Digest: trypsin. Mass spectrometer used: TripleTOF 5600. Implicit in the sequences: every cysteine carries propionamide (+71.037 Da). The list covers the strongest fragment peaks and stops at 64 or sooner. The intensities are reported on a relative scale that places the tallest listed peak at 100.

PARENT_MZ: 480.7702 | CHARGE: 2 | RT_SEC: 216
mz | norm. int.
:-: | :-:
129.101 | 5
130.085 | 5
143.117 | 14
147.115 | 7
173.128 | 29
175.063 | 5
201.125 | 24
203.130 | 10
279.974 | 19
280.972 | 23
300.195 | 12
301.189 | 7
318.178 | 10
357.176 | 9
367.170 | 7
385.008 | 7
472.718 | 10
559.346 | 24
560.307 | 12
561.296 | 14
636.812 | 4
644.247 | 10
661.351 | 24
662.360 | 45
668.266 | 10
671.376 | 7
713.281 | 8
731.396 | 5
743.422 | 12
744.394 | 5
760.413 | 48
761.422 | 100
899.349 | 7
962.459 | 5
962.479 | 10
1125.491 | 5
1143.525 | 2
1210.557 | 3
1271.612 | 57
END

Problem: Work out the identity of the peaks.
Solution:
147.115 y1 +K
318.178 y3 +NG
560.307 y5 +LE
661.351 y6 +T
760.413 y7 +V
201.125 b2 +TV
300.195 b3 +V
130.085 y1-NH3
173.128 a2

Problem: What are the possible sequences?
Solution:
- TVVTLENGK, 0.98

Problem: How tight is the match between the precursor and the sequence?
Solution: Theoretical m/z = 480.7717, thus error = -3.0 ppm.